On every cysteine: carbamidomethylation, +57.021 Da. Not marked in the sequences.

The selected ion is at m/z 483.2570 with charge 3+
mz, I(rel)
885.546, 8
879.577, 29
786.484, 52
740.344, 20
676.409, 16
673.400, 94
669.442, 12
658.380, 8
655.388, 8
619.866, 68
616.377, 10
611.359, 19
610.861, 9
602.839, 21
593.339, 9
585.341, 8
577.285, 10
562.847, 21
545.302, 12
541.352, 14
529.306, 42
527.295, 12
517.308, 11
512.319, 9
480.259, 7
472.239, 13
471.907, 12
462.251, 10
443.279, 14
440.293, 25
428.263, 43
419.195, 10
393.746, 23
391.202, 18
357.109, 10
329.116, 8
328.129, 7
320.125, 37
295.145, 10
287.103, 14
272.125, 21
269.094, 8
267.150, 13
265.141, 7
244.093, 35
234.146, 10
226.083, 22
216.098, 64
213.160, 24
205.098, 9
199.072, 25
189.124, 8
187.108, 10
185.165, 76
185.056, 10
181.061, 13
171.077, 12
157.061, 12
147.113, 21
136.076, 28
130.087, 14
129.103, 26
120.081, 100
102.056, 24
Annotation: 147.113 -> y1; 517.308 -> y4; 616.377 -> y5; 673.400 -> y6; 786.484 -> y7; 393.746 -> y7++; 885.546 -> y8; 443.279 -> y8++; 529.306 -> y10++; 602.839 -> y11++; 244.093 -> b2; 129.103 -> y1-H2O; 130.087 -> y1-NH3; 655.388 -> y6-H2O; 226.083 -> b2-H2O; 216.098 -> a2; 272.125 -> internal GDV; 320.125 -> internal FGD; 419.195 -> internal FGDV; 102.056 -> immonium E; 120.081 -> immonium F
Likeliest peptide: NEFGDVIGVRVDK (confidence 99%)
PTMs: none | Precursor mass error: +1.7 ppm | Protein match: Chlorophyll a-b binding protein, chloroplastic (AXG93_2284s1010, A0A176VRB8) | Position in protein: 121-133 | Organism: Marchantia polymorpha | Measured neutral mass: 1446.749 Da
Probably mixed in: QHTLIIYDDLSK/3 at m/z 482.59, with 234.146 -> y2; 480.259 -> b4; 577.285 -> y5; 593.339 -> b5; 740.344 -> y6

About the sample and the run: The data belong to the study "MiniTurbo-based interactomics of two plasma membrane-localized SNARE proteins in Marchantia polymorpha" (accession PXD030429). organism=Marchantia polymorpha. Proteins were digested with trypsin. The fragmentation method was HCD, and the measurements were made on Q Exactive.